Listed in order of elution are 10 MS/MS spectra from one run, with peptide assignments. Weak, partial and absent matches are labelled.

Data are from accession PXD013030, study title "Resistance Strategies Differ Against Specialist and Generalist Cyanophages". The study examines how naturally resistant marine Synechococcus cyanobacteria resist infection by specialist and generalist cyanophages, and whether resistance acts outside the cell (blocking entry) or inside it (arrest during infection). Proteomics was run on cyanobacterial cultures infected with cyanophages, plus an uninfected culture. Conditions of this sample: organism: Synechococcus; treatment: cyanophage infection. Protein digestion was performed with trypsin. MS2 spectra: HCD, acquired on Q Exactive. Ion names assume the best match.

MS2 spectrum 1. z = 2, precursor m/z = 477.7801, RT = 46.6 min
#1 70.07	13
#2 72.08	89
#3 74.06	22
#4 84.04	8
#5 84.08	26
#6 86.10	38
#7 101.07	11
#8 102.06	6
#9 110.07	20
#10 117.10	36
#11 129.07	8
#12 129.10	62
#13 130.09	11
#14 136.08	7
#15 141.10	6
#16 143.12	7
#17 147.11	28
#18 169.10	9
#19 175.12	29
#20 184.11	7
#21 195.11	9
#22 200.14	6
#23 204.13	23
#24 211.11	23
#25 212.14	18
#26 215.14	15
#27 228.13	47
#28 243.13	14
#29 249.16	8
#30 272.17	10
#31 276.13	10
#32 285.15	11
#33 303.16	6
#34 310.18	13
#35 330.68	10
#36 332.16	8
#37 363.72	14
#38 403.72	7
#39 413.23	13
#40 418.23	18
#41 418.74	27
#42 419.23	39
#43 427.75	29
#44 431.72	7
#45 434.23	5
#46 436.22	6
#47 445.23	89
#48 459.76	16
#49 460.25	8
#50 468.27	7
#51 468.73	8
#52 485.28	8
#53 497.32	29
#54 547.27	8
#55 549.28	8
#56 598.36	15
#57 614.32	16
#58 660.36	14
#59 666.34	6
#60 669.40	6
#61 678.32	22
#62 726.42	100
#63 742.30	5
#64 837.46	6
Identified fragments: 175.12 y(1), 272.17 y(2), 497.32 y(4), 249.16 y(4)++, 598.36 y(5), 669.40 y(6), 726.42 y(7), 363.72 y(7)++, 427.75 y(8)++, 228.13 b(2), 285.15 b(3), 837.46 y(8)-NH3, 418.74 y(8)-H2O++, 419.23 y(8)-NH3++, 211.11 b(2)-NH3, 200.14 a(2), 468.27 precursor-H2O++, 129.07 GA internal, 70.07 imm. P, 72.08 imm. V, 74.06 imm. T, 84.04 imm. Q-NH3, 84.08 imm. K-NH3, 101.07 imm. Q
Match: VQGATPKPR via the M+1 peak, probability 0.99
Calculated mass: 952.5454 Da
Order not shown by the fragments: P6-K7

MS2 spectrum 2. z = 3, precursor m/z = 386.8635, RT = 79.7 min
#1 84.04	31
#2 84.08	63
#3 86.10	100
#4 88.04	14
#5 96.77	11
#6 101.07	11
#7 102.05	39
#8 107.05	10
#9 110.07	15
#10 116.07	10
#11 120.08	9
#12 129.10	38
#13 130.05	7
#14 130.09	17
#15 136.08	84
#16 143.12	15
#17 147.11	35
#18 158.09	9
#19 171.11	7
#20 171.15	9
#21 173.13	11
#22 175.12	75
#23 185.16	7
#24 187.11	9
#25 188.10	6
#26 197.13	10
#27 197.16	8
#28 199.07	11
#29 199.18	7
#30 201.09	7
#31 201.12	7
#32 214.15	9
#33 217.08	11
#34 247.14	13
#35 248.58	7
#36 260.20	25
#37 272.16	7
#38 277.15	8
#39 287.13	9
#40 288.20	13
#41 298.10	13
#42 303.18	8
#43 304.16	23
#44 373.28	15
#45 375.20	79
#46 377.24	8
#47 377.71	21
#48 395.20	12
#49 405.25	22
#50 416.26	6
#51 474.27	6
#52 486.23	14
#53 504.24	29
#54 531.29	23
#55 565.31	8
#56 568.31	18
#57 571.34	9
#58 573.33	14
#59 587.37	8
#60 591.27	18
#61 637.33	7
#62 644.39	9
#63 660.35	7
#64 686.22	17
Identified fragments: 147.11 y(1), 260.20 y(2), 373.28 y(3), 587.37 y(5), 644.39 y(6), 298.10 b(2), 686.22 b(6), 129.10 y(1)-H2O, 130.09 y(1)-NH3, 248.58 b(4)-H2O++, 84.04 imm. E-H2O, 84.08 imm. K-NH3, 86.10 imm. L/I, 88.04 imm. D, 102.05 imm. E, 110.07 imm. H
Match: HC(cam)ESGDVLLK via the M+1 peak, probability 0.90
Calculated mass: 1156.5547 Da
Order not shown by the fragments: H1-C2, E3-S4

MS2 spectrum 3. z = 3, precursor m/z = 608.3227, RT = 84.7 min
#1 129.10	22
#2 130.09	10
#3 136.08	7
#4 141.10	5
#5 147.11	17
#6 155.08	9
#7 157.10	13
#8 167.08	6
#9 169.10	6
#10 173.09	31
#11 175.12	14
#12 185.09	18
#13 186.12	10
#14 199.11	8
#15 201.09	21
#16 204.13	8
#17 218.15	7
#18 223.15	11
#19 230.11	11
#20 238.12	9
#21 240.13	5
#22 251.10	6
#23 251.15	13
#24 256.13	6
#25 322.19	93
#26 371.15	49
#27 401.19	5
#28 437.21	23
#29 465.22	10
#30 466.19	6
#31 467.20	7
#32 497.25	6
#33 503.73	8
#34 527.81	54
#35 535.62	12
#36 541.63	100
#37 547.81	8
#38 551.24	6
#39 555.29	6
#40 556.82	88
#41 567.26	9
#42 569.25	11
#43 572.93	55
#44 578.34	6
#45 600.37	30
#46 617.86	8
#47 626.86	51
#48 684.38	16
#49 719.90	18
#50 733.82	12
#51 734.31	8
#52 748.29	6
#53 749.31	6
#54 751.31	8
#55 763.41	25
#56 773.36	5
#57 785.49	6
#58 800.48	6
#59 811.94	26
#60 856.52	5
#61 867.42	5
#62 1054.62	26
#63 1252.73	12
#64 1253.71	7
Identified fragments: 147.11 y(1), 600.37 y(6), 785.49 y(7), 856.52 y(8), 1054.62 y(10), 527.81 y(10)++, 578.34 y(11)++, 1252.73 y(12), 626.86 y(12)++, 684.38 y(13)++, 719.90 y(14)++, 763.41 y(15)++, 811.94 y(16)++, 541.63 y(16)+++, 201.09 b(2), 129.10 y(1)-H2O, 130.09 y(1)-NH3, 617.86 y(12)-H2O++, 173.09 a(2), 238.12 PSA-H2O internal, 240.13 PAA internal, 256.13 PSA internal, 371.15 PSAD internal
Match: AEPSADPTPTAK(cam)PAATLK, probability 0.90
Calculated mass: 1821.9472 Da
Order not shown by the fragments: A1-E2, P9-T10, P13-L17

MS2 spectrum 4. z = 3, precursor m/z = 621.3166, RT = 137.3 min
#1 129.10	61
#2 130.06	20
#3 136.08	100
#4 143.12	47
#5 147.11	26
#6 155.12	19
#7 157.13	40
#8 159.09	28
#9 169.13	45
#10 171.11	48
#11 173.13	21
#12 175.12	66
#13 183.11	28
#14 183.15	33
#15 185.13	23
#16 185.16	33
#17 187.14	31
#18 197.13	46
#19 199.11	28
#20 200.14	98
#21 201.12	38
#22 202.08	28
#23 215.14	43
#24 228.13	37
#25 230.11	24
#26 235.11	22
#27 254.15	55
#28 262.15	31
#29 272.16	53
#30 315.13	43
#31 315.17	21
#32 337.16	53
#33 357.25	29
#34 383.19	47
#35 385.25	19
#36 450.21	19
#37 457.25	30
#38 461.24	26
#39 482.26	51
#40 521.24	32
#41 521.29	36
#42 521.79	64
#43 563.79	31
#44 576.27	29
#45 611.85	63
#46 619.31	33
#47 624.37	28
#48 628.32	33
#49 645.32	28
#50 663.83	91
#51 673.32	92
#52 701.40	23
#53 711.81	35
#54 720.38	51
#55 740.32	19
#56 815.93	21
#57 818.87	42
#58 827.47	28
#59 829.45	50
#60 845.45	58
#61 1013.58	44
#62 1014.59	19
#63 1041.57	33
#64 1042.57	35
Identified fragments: 175.12 y(1), 450.21 y(3), 521.24 y(4), 624.37 b(6), 457.25 y(4)-CH4SO, 254.15 b(5)-H2O++, 159.09 imm. W
Match: KIEPGVWTDSNIAQM(ox)R via the M+1 peak, probability 0.50

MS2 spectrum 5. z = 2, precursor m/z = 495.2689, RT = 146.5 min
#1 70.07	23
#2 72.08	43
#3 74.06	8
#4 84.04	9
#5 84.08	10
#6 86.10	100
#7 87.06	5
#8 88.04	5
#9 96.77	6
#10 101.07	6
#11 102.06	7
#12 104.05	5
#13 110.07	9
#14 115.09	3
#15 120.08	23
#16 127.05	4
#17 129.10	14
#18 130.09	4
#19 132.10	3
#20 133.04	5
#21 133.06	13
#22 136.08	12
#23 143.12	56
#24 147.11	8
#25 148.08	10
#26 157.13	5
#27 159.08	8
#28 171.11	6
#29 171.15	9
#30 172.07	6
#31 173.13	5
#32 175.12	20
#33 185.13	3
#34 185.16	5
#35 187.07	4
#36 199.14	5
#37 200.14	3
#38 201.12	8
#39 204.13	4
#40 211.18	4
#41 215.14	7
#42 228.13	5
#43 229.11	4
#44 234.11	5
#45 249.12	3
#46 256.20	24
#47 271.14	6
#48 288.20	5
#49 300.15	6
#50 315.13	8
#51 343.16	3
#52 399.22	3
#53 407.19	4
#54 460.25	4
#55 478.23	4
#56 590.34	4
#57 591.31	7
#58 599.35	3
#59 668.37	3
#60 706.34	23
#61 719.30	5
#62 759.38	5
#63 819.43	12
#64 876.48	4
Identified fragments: 147.11 y(1), 407.19 y(3), 478.23 y(4), 591.31 y(5), 706.34 y(6), 819.43 y(7), 171.11 b(1), 399.22 b(3), 129.10 y(1)-H2O, 130.09 y(1)-NH3, 143.12 a(1), 256.20 a(2), 300.15 DLA internal, 84.04 imm. E-H2O, 84.08 imm. K-NH3, 86.10 imm. L/I, 88.04 imm. D, 102.06 imm. E, 104.05 imm. M
Match: (cam)-LLDLAMEK, probability 0.75

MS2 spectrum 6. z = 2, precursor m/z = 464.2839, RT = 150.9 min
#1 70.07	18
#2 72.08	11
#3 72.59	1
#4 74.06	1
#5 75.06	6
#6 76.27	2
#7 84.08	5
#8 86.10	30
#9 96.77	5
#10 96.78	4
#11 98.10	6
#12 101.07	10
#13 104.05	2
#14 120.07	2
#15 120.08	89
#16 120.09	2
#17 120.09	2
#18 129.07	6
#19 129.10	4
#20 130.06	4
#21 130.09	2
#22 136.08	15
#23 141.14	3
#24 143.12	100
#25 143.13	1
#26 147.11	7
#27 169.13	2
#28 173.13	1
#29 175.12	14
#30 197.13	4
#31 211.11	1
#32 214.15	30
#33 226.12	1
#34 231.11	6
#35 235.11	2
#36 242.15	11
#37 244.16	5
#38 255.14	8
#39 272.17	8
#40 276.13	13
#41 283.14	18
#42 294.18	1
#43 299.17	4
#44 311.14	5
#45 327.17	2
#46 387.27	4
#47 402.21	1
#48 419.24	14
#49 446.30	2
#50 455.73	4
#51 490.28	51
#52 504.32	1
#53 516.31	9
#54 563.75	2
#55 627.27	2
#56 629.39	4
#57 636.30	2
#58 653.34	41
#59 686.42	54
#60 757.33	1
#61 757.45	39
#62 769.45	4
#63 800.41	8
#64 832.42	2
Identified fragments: 175.12 y(1), 387.27 y(3), 516.31 y(4), 629.39 y(5), 686.42 y(6), 757.45 y(7), 242.15 b(2), 299.17 b(3), 143.12 a(1), 214.15 a(2), 101.07 AG-CO internal, 129.07 AG internal, 72.08 imm. V, 86.10 imm. L/I
Match: (cam)-IAGLEVLR, probability 0.85
Calculated mass: 926.5549 Da
Order not shown by the fragments: V6-L7

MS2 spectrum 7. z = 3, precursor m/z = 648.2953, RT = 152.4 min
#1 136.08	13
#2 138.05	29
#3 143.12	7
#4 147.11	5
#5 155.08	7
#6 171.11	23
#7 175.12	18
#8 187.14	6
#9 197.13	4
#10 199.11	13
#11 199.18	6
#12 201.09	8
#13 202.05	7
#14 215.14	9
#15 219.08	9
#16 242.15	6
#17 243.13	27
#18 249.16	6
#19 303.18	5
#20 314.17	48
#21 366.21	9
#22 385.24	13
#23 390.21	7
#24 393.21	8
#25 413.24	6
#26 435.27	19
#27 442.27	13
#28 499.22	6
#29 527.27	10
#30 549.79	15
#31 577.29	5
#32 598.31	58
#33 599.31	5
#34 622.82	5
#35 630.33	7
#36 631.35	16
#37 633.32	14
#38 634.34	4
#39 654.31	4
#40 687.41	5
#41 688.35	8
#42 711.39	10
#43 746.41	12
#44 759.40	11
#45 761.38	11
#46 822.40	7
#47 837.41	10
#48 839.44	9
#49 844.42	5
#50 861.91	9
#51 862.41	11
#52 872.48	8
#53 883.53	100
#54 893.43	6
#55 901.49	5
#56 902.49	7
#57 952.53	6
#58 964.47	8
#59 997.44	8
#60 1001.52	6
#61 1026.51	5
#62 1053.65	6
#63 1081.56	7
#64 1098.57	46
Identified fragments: 175.12 y(1), 390.21 y(3), 527.27 y(4), 711.39 y(6), 839.44 y(7), 952.53 y(8), 622.82 y(10)++, 861.91 y(14)++, 219.08 b(2), 155.08 b(2)-CH4SO, 136.08 imm. Y, 862.41 y(14)++ M+1
Match: AM(ox)SDFEYELQIAHTNR via the M+2 peak, probability 0.90
Calculated mass: 1939.8734 Da
Order not shown by the fragments: A1-M2, S3-E6, Y7-E8, I11-A12, T14-N15

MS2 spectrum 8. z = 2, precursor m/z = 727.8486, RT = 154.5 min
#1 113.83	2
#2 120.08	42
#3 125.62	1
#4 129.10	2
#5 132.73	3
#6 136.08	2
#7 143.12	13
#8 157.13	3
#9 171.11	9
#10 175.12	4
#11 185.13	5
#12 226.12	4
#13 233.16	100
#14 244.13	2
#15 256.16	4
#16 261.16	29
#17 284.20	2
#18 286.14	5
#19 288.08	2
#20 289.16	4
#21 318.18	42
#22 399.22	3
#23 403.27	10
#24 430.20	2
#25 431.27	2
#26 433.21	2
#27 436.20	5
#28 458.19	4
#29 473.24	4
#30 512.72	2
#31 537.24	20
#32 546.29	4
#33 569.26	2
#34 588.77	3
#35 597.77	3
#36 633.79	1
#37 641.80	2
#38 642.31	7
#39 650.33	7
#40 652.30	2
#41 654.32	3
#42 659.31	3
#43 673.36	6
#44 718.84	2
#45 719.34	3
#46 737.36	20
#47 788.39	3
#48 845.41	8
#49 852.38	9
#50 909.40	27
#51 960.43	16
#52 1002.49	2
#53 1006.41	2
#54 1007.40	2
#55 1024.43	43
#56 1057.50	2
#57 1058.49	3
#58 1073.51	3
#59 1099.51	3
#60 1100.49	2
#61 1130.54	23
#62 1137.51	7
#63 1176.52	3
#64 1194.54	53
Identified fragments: no assignments
Match: unassigned

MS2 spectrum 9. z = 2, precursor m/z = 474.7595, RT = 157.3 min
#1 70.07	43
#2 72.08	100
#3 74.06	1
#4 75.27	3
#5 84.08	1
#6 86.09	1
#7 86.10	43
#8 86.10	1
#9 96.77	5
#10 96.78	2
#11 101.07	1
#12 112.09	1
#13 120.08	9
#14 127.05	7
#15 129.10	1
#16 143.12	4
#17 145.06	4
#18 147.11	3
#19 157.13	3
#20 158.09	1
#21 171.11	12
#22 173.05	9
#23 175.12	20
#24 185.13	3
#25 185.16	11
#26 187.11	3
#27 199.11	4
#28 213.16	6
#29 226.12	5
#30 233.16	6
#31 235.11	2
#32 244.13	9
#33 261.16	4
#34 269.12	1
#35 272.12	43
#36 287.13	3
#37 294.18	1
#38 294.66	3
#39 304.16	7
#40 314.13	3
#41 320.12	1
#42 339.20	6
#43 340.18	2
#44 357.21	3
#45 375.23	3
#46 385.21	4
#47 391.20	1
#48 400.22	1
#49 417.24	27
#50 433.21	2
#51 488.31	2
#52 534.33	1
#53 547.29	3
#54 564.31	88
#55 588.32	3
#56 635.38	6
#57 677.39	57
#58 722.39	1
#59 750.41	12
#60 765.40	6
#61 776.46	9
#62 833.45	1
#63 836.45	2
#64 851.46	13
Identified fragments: 175.12 y(1), 375.23 y(3), 488.31 y(4), 635.38 y(5), 750.41 y(6), 851.46 y(7), 199.11 b(2), 314.13 b(3), 158.09 y(1)-NH3, 833.45 y(7)-H2O, 171.11 a(2), 70.07 imm. P, 74.06 imm. T, 86.10 imm. L/I, 112.09 imm. R-NH3, 120.08 imm. F
Match: PTDFLSIR, probability 0.90
Calculated mass: 947.5076 Da
Termini: one end was not made by the enzyme
Order not shown by the fragments: S6-I7

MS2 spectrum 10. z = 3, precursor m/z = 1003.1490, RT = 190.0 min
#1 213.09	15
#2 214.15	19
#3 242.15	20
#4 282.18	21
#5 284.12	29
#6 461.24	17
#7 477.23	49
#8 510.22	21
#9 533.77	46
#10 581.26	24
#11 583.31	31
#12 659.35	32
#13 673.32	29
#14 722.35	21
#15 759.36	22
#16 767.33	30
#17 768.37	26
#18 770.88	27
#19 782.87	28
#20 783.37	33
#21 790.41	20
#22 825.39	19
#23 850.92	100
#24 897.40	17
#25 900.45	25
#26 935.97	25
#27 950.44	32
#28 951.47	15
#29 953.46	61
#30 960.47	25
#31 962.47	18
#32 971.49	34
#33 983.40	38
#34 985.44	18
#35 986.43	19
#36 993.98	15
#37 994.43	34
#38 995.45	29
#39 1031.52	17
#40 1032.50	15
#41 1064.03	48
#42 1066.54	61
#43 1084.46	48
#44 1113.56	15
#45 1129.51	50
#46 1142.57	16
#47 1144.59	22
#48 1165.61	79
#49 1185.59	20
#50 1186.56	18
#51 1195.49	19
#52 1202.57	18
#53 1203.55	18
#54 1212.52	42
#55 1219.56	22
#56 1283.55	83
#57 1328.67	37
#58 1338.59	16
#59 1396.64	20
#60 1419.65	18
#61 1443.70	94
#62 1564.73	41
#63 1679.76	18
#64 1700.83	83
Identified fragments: 510.22 y(4), 581.26 y(5), 767.33 y(6), 983.40 y(8), 1084.46 y(9), 1212.52 y(10), 1283.55 y(11), 1396.64 y(12), 1564.73 y(14), 782.87 y(14)++, 1679.76 y(15), 242.15 b(3), 768.37 b(7), 825.39 b(8), 953.46 b(9), 477.23 b(9)++, 1066.54 b(10), 533.77 b(10)++, 1165.61 b(11), 583.31 b(11)++, 1328.67 b(12), 1443.70 b(13), 722.35 b(13)++, 770.88 b(14)++, 1195.49 y(10)-NH3, 1219.56 y(11)-CH4SO, 214.15 a(3), 213.09 DP internal, 282.18 PAI internal, 284.12 DPA internal, 783.37 y(14)++ M+1
Match: ALGGH(cam)FQGQLVYDPAIAQTSEWADM(ox)TK, probability 0.40; or (cam)-ALGGHFQGQLVYDPAIAQTSEWADM(ox)TK, probability 0.10